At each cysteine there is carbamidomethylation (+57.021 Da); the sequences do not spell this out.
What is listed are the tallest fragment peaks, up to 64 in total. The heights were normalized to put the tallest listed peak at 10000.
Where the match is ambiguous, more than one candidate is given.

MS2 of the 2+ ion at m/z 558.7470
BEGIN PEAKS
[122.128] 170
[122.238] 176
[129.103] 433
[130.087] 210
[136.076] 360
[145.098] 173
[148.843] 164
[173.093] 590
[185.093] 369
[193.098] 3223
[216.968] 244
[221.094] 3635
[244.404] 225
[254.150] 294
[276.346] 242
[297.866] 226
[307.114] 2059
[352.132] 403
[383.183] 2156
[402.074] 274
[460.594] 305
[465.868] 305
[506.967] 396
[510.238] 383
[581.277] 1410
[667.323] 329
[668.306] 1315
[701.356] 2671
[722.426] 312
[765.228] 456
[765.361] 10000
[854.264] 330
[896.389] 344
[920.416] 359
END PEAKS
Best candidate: GYMPSASM[+15.9949]TR (prob. 99%)
Modified residues: oxidation on M8
Molecular formula: C45H73N13O16S2
Monoisotopic mass: 1115.4740 Da
Mass error: +4.9 ppm
From protein: Protein NDRG1 (NDRG1, Q92597)
Protein's organism: Homo sapiens
Fragment ions: y4 at 510.238, y5 at 581.277, y6 at 668.306, y7 at 765.361, y7^2 at 383.183, b2 at 221.094, b3 at 352.132, a2 at 193.098, internal-PS at 185.093, imm Y at 136.076

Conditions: The sample is from Homo sapiens. Fragment ions were generated by HCD.